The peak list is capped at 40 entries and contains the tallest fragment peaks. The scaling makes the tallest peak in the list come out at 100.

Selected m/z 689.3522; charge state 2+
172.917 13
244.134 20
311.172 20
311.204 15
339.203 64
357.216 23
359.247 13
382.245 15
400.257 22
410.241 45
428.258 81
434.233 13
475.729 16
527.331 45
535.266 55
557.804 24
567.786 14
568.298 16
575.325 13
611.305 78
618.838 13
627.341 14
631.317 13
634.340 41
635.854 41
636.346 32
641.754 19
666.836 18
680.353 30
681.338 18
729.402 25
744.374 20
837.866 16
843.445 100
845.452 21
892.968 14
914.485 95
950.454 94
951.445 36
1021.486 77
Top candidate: unassigned

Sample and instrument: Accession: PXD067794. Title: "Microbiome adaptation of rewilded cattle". Sample source (organism): Bos taurus. Sample conditions: material: feces; setting: rewilded free-ranging herd, forest and coastal foraging; extract: microbial cell protein, in-gel tryptic digest. The digestion used trypsin. The mass spectrometer used for acquisition was timsTOF Pro.